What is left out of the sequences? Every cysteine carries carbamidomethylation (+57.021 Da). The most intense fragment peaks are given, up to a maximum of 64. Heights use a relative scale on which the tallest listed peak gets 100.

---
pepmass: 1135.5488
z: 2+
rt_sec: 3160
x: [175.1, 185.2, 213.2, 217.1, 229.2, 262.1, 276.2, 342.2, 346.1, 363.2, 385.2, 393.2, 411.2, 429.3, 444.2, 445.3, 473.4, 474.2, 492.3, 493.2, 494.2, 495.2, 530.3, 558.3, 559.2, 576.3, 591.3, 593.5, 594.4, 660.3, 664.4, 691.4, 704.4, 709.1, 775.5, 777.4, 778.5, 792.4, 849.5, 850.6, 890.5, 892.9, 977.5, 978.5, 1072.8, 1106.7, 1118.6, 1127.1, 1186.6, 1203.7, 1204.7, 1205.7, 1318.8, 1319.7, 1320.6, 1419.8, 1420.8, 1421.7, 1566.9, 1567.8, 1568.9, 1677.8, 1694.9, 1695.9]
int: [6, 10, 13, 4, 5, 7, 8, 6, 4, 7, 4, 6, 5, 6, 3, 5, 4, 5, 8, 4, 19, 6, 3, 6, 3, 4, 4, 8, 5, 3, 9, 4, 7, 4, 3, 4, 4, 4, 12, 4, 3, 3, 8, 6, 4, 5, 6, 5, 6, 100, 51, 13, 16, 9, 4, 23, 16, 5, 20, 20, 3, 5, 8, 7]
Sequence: IVESFQFTDPEQGQAVTMSR
Probability correct: 0.99
Calculated monoisotopic mass: 2269.0685 Da | Explained intensity: 74% | Bonds covered: 18 of 19 | Source protein: Kinesin-like protein, putative (Tb11.01.2530, Q383K3) | Protein positions: 237-256 | Taxon: Trypanosoma brucei | Precursor neutral mass: 2269.083 Da
Peak assignments: 175.1 y1; 185.2 a2; 213.2 b2; 262.1 y2; 342.2 b3; 393.2 y3; 411.2 b4-H2O; 429.3 b4; 494.2 y4; 495.2 y4 13C; 558.3 b5-H2O; 593.5 y5; 664.4 y6; 704.4 b6; 792.4 y7; 849.5 y8; 850.6 y8 13C; 977.5 y9; 978.5 y9 13C; 1106.7 y10; 1186.6 y11-NH3; 1203.7 y11; 1204.7 y11 13C; 1318.8 y12; 1319.7 y12 13C; 1419.8 y13; 1420.8 y13 13C; 1566.9 y14; 1567.8 y14 13C; 1694.9 y15; 1695.9 y15 13C

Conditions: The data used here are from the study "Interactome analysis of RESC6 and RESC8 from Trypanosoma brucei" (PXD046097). Organism(s): Trypanosoma brucei. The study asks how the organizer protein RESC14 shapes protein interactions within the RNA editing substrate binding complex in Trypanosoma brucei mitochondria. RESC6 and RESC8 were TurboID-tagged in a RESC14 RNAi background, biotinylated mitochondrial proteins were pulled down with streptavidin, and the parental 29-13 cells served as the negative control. Biotin labelling (100 µM, 20 min), mitochondrial isolation, streptavidin bead pulldown, SDS-aided on-bead precipitation and trypsin digestion; nano-LC on a 65 cm CSH C18 column, Orbitrap Fusion Lumos, DDA with HCD and ion trap MS2. Digest: trypsin. These are HCD spectra acquired on Orbitrap Fusion Lumos. Fragment masses are of low resolution, good to about 0.5 m/z.